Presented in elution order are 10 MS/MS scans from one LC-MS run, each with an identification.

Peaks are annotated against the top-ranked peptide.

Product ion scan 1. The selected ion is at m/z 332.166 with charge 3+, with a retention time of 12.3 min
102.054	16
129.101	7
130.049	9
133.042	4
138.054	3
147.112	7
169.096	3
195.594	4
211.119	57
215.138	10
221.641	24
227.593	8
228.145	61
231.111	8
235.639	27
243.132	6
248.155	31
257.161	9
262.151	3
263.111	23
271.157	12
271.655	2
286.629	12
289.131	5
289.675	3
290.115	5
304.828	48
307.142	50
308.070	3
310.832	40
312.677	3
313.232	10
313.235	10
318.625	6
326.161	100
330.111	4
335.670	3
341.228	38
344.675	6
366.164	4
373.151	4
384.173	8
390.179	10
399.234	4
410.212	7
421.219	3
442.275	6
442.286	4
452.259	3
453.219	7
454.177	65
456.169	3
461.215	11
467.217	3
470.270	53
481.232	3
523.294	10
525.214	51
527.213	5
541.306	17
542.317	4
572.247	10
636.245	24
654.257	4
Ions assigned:
mz,ion
326.161,precursor-H2O^3
454.177,y3
228.145,b2
211.119,b2-NH3
470.270,b4
525.214,y4
307.142,y2
310.832,precursor-CH4SO^3
341.228,b3
235.639,b4^2
636.245,y5-H2O
263.111,y4^2
541.306,b5
102.054,imm. E
271.157,b5^2
461.215,y4-CH4SO
523.294,b5-H2O
215.138,internal LE-CO
313.235,a3
390.179,y3-CH4SO
227.593,y3^2
231.111,y4-CH4SO^2
384.173,y6^2
147.112,y1
453.219,y7-H2O^2
129.101,y1-H2O
318.625,y5-H2O^2
344.675,b6^2
243.132,internal LE
442.275,a4
289.131,y2-H2O
290.115,y2-NH3
654.257,y5
399.234,internal RLE
542.317,b5 M+1
133.042,imm. C(cam)
195.594,y3-CH4SO^2
335.670,b6-H2O^2
308.070,internal M[Oxidation]C[Carbamidomethyl]
262.151,b5-H2O^2
452.259,b4-H2O
271.655,b5^2 M+1
Possible sequences:
  ARLEAM[Oxidation]C[Carbamidomethyl]K	99%
Source protein: Peroxidase (GSVIVT00037159001_7, A0A438E0E6)
Stretches of unproven order: A1-R2

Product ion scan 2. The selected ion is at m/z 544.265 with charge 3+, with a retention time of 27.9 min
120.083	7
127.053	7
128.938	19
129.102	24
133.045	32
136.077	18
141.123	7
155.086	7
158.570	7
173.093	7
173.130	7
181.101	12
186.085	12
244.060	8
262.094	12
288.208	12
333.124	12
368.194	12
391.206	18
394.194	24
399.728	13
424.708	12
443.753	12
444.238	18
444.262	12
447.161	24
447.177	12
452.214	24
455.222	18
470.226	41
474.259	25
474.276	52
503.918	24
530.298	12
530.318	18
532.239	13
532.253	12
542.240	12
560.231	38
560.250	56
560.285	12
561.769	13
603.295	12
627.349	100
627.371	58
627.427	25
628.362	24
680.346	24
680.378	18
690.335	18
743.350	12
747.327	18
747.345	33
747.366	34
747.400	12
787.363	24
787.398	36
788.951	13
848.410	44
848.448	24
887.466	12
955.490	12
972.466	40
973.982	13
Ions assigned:
mz,ion
627.349,y5
560.250,b5
972.466,y8
787.398,y6
133.045,a1
394.194,y6^2
447.161,b4
628.362,y5 M+1
262.094,b2
288.208,y2
333.124,b3
530.298,y4
532.253,a5
542.240,b5-H2O
Possible sequences:
  C[Carbamidomethyl]TANIVGQC[Carbamidomethyl]PNQLR	99%
Stretches of unproven order: C1-T2, G7-Q8, N11-Q12, L13-R14

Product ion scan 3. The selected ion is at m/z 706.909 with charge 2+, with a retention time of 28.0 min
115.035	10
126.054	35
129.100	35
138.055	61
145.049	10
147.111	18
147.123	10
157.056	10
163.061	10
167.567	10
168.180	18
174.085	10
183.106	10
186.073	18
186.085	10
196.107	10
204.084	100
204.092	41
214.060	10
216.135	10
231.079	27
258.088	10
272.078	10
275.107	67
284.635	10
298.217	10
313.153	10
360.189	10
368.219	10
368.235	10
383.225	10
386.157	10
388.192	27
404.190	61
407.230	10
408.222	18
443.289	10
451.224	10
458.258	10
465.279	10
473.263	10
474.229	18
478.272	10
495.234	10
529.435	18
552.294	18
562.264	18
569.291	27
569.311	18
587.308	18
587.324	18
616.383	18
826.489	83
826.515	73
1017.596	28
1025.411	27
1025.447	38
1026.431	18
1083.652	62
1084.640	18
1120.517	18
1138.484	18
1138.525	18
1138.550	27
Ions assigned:
mz,ion
826.515,y8
1083.652,y11
129.100,y1-H2O
147.111,y1
474.229,b5
569.311,b6-H2O
587.308,b6
616.383,y6
1084.640,y11 M+1
174.085,a2
313.153,b3-NH3
Possible sequences:
  NSKGSLPLSPTAIK	90%
Stretches of unproven order: N1-K3, G4-S5, P7-L8, S9-I13

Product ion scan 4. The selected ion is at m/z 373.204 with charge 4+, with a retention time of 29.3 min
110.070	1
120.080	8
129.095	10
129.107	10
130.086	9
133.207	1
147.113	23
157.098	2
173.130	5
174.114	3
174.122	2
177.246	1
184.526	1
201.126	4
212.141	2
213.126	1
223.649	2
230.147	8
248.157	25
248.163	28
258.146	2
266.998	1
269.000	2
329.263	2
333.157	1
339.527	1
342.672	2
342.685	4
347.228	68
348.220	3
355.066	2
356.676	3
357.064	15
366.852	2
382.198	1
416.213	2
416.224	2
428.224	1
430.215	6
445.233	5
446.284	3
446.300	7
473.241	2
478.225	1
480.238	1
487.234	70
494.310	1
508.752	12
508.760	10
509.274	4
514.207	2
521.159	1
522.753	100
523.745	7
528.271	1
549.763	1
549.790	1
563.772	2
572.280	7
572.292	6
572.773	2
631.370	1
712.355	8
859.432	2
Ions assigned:
mz,ion
522.753,b9^2
487.234,b8^2
347.228,y3
248.163,y2
147.113,y1
129.107,a2
130.086,y1-NH3
120.080,imm. F
230.147,y2-H2O
712.355,b6
446.300,y4
572.292,b10^2
430.215,b7^2
173.130,internal VT-CO
445.233,y11^3
201.126,internal VT
356.676,b6^2
223.649,y4^2
157.098,b2
174.122,y3^2
563.772,b10-NH3^2
859.432,b7
110.070,imm. H
333.157,internal FNA
428.224,b4
478.225,b8-H2O^2
631.370,y6
Possible sequences:
  GVDRFHFNAVVTK	99%
Stretches of unproven order: G1-V2, D3-R4, F5-H6

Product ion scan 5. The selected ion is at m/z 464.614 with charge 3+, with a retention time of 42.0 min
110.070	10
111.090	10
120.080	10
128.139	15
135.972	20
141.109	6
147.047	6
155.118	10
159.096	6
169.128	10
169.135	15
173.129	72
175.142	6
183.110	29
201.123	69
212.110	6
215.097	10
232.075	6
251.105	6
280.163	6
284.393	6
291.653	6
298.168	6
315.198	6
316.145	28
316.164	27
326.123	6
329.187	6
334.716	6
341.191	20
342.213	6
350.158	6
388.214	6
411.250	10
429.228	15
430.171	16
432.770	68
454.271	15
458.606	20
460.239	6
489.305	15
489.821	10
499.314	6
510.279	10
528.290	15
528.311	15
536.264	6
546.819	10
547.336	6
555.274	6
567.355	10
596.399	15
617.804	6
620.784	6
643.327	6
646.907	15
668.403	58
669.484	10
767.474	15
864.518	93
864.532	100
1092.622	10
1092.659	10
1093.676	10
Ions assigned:
mz,ion
864.532,y8
173.129,a2
201.123,b2
432.770,y8^2
668.403,y6
183.110,b2-H2O
316.145,internal TVD
341.191,y3
458.606,precursor-H2O^3
429.228,internal TVDI
454.271,y4
489.305,y9^2
528.311,b5
646.907,y12^2
767.474,y7
110.070,imm. H
510.279,b5-H2O
546.819,y10^2
567.355,y5
1092.659,y10
1093.676,y10 M+1
334.716,y6^2
Possible sequences:
  VTVDIPVTLIHGK	99%
Stretches of unproven order: H11-K13

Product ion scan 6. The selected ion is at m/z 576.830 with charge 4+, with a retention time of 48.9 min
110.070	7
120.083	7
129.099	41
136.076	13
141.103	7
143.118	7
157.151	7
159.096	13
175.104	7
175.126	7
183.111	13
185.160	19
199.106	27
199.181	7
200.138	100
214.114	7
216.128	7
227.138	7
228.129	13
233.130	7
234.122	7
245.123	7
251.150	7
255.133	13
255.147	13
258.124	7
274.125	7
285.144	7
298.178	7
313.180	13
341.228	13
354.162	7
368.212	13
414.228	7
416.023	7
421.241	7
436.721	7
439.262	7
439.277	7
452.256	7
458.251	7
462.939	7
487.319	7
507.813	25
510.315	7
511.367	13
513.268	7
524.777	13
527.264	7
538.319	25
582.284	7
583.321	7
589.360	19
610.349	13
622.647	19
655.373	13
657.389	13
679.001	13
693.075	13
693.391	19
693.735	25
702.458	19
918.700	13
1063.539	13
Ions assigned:
mz,ion
200.138,a2
507.813,y9^2
589.360,y5
702.458,y6
228.129,b2
341.228,b3
655.373,y18^3
693.075,y19^3
110.070,imm. H
175.126,y1
Possible sequences:
  NLLVLHEELGGDPSKISLLTR	90%
Stretches of unproven order: N1-L2, V4-D12, P13-K15, S17-T20

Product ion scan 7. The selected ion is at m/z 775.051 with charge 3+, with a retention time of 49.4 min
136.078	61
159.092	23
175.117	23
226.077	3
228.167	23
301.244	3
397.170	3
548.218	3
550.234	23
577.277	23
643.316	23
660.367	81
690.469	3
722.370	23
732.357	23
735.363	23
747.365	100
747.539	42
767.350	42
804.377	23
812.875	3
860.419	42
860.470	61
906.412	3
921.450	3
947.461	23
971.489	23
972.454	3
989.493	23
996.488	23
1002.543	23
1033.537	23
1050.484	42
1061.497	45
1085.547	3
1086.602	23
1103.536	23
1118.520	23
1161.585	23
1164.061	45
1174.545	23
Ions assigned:
mz,ion
747.365,y8
660.367,y7
136.078,imm. Y
860.470,y9
1050.484,b9
159.092,imm. W
175.117,y1
577.277,b5
643.316,y7-NH3
732.357,b13^2
735.363,b7
971.489,y10-H2O
989.493,y10
1103.536,y11
921.450,b8
972.454,y10-NH3
1085.547,y11-H2O
Possible sequences:
  KGYDISAWELGNELSGNGVGTR	90%
Stretches of unproven order: K1-I5, S6-A7, L10-G11, G16-T21

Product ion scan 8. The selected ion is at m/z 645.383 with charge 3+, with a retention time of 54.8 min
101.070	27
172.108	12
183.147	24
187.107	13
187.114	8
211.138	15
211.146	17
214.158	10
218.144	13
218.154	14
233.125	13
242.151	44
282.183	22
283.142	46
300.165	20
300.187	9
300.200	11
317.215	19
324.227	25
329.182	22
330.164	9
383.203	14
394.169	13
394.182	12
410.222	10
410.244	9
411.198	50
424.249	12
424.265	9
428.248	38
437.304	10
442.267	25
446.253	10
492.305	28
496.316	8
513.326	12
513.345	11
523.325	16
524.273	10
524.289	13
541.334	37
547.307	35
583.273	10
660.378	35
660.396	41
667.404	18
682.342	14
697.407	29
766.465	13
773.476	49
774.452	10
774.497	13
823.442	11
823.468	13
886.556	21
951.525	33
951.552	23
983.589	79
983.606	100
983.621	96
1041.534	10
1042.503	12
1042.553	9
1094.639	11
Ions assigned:
mz,ion
983.621,y9
411.198,internal PGQQ
773.476,y7
283.142,internal PGQ
660.396,y6
428.248,b4
541.334,b5
547.307,y5
951.525,b9
697.407,y13^2
492.305,y9^2
101.070,imm. Q
442.267,internal SIQL
324.227,internal PLL
282.183,b3-H2O
329.182,internal SIQ
886.556,y8
317.215,y3
667.404,internal PLLITE
523.325,b5-H2O
218.154,y2
187.107,b2
823.468,b8
1094.639,y10-NH3
513.345,a5
446.253,y4
410.244,b4-H2O
300.187,b3
330.164,internal TEV
Possible sequences:
  VSIQLPGQQPLLITEVAK	99%
Stretches of unproven order: V1-S2, P6-Q8, A17-K18

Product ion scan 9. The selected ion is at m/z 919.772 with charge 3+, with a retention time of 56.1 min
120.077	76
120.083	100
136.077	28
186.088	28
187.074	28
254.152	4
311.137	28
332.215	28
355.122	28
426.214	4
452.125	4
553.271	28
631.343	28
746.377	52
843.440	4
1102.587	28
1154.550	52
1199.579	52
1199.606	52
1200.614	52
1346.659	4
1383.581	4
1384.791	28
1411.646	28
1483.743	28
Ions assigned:
mz,ion
120.083,imm. F
746.377,y6
1154.550,b9
1199.579,y20-H2O^2
1199.606,y10
1200.614,y10 M+1
136.077,imm. Y
186.088,b2
187.074,internal EG
311.137,internal FY
631.343,y5
1102.587,y9
1411.646,b12
1346.659,y11
Possible sequences:
  GQRPEFYFEEGAFPEQVDWIGQK	90%
Source protein: NAD(P)-binding domain-containing protein (VitviT2T_012282, A0ABY9CDD6)
Stretches of unproven order: G1-Q2, R3-E9, E10-A12, E15-V17, W19-K23

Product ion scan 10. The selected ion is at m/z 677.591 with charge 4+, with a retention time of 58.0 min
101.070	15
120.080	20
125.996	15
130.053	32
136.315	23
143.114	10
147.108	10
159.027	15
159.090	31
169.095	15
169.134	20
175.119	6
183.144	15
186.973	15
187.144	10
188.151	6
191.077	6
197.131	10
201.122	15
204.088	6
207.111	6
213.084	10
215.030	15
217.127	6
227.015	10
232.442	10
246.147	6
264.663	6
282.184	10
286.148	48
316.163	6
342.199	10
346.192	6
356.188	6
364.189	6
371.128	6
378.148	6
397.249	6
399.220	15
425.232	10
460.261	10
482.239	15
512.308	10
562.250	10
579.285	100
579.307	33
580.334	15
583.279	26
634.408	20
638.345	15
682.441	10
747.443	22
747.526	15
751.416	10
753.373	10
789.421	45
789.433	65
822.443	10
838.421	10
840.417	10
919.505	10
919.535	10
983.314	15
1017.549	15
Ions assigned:
mz,ion
579.285,y5
286.148,b3
789.421,y7
159.090,imm. W
101.070,imm. Q
399.220,b4
482.239,y4
1017.549,y9
512.308,b5
562.250,y5-NH3
175.119,y1
Possible sequences:
  DAVLLASQDEHEWPVIDPLPSYGR	90%
Source protein: Polygalacturonase (VitviT2T_001699, A0ABY9BGC7)
Stretches of unproven order: D1-V3, A6-V15, I16-D17, P18-L19, S21-G23

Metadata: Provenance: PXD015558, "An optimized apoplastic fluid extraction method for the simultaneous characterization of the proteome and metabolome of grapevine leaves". In terms of species, the sample is from Vitis vinifera. Apoplastic fluid from vacuum-infiltrated leaves; proteins precipitated with ammonium acetate in methanol, separated by 1D gel into two fractions, in-gel trypsin digestion; nanoLC425 Eksigent coupled to a TripleTOF 6600, search against NCBI Vitis vinifera. Protein digestion was performed with trypsin. MS used: TripleTOF 6600.